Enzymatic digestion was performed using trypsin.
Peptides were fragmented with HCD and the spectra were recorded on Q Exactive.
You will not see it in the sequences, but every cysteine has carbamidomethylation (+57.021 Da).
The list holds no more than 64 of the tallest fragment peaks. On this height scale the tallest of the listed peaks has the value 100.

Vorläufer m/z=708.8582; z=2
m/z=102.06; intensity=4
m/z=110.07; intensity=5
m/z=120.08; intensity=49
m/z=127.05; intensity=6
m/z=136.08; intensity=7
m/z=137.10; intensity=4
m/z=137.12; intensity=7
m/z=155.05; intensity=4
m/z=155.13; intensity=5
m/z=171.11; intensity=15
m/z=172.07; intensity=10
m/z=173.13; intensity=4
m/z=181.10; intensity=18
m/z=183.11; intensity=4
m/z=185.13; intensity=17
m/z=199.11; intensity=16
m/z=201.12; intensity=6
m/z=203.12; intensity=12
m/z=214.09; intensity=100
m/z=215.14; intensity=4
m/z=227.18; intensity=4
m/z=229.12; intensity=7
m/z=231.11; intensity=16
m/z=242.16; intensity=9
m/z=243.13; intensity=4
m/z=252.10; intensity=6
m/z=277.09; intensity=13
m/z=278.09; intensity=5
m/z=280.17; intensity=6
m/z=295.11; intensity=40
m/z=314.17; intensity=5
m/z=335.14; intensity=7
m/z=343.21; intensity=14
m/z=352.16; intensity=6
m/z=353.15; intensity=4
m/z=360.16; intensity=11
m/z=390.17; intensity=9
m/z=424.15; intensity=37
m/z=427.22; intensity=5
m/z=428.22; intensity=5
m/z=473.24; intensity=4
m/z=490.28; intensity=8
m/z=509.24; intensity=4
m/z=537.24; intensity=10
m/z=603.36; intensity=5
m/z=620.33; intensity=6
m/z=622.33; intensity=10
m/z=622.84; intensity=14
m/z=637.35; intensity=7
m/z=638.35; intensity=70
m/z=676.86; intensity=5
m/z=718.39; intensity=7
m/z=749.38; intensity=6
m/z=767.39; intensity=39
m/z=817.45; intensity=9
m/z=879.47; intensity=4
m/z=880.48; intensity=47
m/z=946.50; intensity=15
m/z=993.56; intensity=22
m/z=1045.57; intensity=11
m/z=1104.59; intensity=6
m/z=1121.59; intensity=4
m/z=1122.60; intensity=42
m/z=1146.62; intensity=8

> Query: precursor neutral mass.
1415.702 Da = 2 × (m/z − 1.00728).

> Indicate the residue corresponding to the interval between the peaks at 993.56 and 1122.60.
It works out to 129.04, which fits glutamate (E) (residue mass 129.04).

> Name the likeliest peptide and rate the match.
* FM(+15.99)ELLEPLNER(+10.01), probability 99%

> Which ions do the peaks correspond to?
imm E (102.06) | imm F (120.08) | y1 (185.13) | EL-28 internal (215.14) | LL internal (227.18) | b2-64 (231.11) | EL internal (243.13) | M(+15.99)E internal (277.09) | b2 (295.11) | y2 (314.17) | b3-64 (360.16) | M(+15.99)EL internal (390.17) | b3 (424.15) | y3 (428.22) | b4-64 (473.24) | a4 (509.24) | b4 (537.24) | y5 (638.35) | p-64^2 (676.86) | y6-18 (749.38) | y6 (767.39) | y7 (880.48) | y8 (993.56) | y9-18 (1104.59) | y9 (1122.60)

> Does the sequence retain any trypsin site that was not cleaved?
No missed cleavages.

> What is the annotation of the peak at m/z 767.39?
At m/z 767.39 the ion is y6, which denotes the last 6 residues (EPLNER), charge 1+.

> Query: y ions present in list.
y1, y2, y3, y5, y6, y7, y8 and y9.